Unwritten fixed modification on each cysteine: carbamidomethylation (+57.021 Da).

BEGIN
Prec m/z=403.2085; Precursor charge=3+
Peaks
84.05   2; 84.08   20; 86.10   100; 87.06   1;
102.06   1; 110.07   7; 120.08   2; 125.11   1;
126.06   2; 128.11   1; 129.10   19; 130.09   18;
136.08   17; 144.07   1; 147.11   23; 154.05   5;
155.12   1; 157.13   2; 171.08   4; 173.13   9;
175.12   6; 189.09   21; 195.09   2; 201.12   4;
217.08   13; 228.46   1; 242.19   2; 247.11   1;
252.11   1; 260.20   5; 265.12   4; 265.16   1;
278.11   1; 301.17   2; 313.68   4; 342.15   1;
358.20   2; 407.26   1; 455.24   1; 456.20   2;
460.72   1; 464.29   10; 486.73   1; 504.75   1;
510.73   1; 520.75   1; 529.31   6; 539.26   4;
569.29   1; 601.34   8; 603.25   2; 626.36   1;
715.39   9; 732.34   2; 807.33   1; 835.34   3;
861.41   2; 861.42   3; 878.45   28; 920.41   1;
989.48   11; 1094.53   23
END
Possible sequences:
  LSEYNHGFLK - 0.99
Modified residues: none
Chemical formula: C56H82N14O16
Calculated monoisotopic mass: 1206.6033 Da
Precursor mass error: +0.3 ppm
Matched intensity: 86%
Bonds covered: 8 of 9
Protein's organism: Nematostella vectensis
Stretches of unproven order: G7-F8
Assignments:
84.05	immonium E-H2O
84.08	immonium K-NH3
86.10	immonium L/I
87.06	immonium N
102.06	immonium E
110.07	immonium H
120.08	immonium F
129.10	y1-H2O
130.09	y1-NH3
136.08	immonium Y
147.11	y1
173.13	a2
189.09	SE-CO internal
195.09	HG internal
201.12	b2
217.08	SE internal
242.19	y2-H2O
252.11	NH internal
260.20	y2
278.11	YN internal
301.17	y5(2+)
358.20	y6(2+)
455.24	HGFL internal
456.20	NHGF internal
464.29	y4
539.26	y9-NH3(2+)
601.34	y5
715.39	y6
861.42	y7-NH3
878.45	y7
989.48	y8-H2O
1094.53	y9

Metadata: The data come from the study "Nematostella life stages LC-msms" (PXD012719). Organism of origin: Nematostella vectensis. The digesting enzyme was trypsin. Spectra were acquired on Q Exactive. Where isotope peaks gave a fragment's charge, it was converted to its singly charged m/z.